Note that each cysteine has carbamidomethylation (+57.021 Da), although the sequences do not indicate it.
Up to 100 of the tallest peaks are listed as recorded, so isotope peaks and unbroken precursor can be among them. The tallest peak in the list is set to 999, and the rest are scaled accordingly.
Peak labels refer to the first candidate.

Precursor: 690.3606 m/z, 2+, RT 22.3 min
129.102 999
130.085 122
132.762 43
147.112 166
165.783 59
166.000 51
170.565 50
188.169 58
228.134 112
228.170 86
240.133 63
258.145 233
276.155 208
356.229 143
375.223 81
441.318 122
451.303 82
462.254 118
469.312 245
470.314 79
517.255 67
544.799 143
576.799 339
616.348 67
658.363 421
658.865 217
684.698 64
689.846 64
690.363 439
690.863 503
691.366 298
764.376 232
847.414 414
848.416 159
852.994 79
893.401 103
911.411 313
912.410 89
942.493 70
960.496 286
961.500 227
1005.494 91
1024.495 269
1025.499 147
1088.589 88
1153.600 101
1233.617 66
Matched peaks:
- 147.11: y1 +K
- 276.16: y2 +E
- 375.22: y3 +V
- 462.25: y4 +S
- 764.38: y7 +TNS
- 911.41: y8 +M[Oxidation]
- 1024.50: y9 +I
- 576.80: y10 2+ +K
- 228.13: b3 +AGV
- 356.23: b4 +K
- 469.31: b5 +I
- 616.35: b6 +M[Oxidation]
- 1005.49: b10
- 1233.62: b12 +VE
- 129.10: y1-H2O
- 130.09: y1-NH3
- 258.15: y2-H2O
- 847.41: y8-CH4SO
- 893.40: y8-H2O
- 960.50: y9-CH4SO
- 1088.59: y10-CH4SO
- 544.80: y10-CH4SO 2+
- 451.30: b5-H2O
- 441.32: a5
- 658.36: precursor-CH4SO 2+
- 690.36: precursor 2+
- 228.17: internal-VK
- 470.31: b5 iso1
- 658.87: precursor-CH4SO 2+ iso1
- 690.86: precursor 2+ iso1
- 691.37: precursor 2+ iso2
- 848.42: y8-CH4SO iso1
- 912.41: y8 iso1
- 961.50: y9-CH4SO iso1
- 1025.50: y9 iso1
Ranking:
  AGVKIM[Oxidation]TNSSVEK - 0.99
Theoretical neutral mass: 1378.7126 Da | Precursor error: -4.3 ppm | Protein: Dihydrolipoyl dehydrogenase (Fjoh_4676, A5FAU2) | Species: Flavobacterium johnsoniae | Measured neutral mass: 1378.707 Da

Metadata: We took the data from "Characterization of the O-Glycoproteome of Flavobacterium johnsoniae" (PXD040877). The specimen is from Flavobacterium johnsoniae UW101. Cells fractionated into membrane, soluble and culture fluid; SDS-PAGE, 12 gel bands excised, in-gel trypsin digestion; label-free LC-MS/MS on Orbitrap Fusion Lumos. Digest: trypsin. Acquisition was done on Orbitrap Fusion Lumos.